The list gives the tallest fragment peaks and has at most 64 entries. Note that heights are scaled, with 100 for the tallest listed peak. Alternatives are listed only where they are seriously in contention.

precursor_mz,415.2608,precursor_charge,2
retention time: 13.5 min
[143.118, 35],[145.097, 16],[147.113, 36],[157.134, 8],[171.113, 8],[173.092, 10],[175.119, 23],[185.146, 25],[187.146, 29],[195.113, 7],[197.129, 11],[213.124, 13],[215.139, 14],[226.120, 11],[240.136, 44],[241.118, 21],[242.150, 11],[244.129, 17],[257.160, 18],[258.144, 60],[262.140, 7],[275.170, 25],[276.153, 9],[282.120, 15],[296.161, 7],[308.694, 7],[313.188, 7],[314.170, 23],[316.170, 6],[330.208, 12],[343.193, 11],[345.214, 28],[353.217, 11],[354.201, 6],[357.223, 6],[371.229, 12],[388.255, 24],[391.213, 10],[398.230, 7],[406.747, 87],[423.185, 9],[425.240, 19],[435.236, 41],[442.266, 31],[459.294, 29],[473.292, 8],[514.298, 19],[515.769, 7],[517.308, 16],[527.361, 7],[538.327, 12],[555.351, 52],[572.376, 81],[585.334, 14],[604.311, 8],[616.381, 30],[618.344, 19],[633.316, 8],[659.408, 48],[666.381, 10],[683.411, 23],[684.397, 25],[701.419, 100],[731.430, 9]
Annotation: y1 = 147.113 | b4-17^2 = 213.124 | b2-18 = 240.136 | b2-17 = 241.118 | internal LQ = 242.150 | y2-18 = 257.160 | b2 = 258.144 | y2 = 275.170 | internal EIA-18 = 296.161 | internal ALQ = 313.188 | internal EIA = 314.170 | b3-18 = 353.217 | b3-17 = 354.201 | b3 = 371.229 | y3 = 388.255 | precursor-17^2 = 406.747 | b4-17 = 425.240 | b4 = 442.266 | y4 = 459.294 | b5-17 = 538.327 | b5 = 555.351 | y5 = 572.376 | b6-17 = 666.381 | b6 = 683.411 | y6-17 = 684.397 | y6 = 701.419
Proposed sequence: KEIALQK (confidence 0.99)
Modifications: none | Molecular formula: C37H68N10O11 | Calculated mass: 828.5069 Da | Intensity explained: 58% | Bonds covered: 6 of 6 | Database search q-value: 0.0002 | Measured neutral mass: 828.507 Da | Order taken from the database: none

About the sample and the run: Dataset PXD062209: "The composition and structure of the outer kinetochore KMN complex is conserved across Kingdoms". Source species: Arabidopsis thaliana. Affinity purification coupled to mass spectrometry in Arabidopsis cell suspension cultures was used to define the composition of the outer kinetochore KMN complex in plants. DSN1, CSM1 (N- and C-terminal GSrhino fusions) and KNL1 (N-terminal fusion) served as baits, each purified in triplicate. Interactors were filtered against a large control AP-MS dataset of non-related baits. Experimental condition: material: cell suspension culture; extract: GSrhino affinity purification, on-bead digest. The digest was prepared with trypsin. Mass spectrometer used: Q Exactive.